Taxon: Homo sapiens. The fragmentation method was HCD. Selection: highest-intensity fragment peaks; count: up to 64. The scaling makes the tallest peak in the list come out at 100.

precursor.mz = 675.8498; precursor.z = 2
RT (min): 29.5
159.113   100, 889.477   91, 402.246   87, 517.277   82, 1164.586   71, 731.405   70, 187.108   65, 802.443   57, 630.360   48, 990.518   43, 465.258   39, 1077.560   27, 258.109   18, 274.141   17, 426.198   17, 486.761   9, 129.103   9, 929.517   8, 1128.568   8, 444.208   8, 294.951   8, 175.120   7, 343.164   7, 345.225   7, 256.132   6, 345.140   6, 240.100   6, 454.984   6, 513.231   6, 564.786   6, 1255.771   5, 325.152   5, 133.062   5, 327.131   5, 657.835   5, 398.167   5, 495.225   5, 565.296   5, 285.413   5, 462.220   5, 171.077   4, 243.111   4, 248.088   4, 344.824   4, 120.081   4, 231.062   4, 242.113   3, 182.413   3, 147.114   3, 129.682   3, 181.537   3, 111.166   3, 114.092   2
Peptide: SVSSTSATIN[Deamidated]GGLR
Est. probability: 0.99
Could also be: none found
Modified residues: deamidation on N10
Elemental formula: C54H95N17O23
Monoisotopic mass: 1349.6787 Da
Precursor error: +4.7 ppm
Protein: Villin-like protein (VILL, O15195)
Protein positions: 784-797
Precursor neutral mass: 1349.685 Da
Fragment assignments:
159.113   100 [a2], 889.477   91 [y9], 402.246   87 [y4], 517.277   82 [y5], 1164.586   71 [y12], 731.405   70 [y7], 187.108   65 [b2], 802.443   57 [y8], 630.360   48 [y6], 990.518   43 [y10], 465.258   39 [none], 1077.560   27 [y11], 258.109   18 [none], 274.141   17 [b3], 426.198   17 [none], 486.761   9 [y10-H2O²⁺], 129.103   9 [none], 929.517   8 [none], 1128.568   8 [none], 444.208   8 [b5-H2O], 294.951   8 [none], 175.120   7 [y1], 343.164   7 [b4-H2O], 345.225   7 [y3], 256.132   6 [b3-H2O], 345.140   6 [none], 240.100   6 [none], 454.984   6 [none], 513.231   6 [none], 564.786   6 [none], 1255.771   5 [none], 325.152   5 [none], 133.062   5 [none], 327.131   5 [none], 657.835   5 [none], 398.167   5 [none], 495.225   5 [none], 565.296   5 [none], 285.413   5 [none], 462.220   5 [b5], 171.077   4 [none], 243.111   4 [none], 248.088   4 [none], 344.824   4 [none], 120.081   4 [none], 231.062   4 [none], 242.113   3 [none], 182.413   3 [none], 147.114   3 [none], 129.682   3 [none], 181.537   3 [none], 111.166   3 [none], 114.092   2 [none]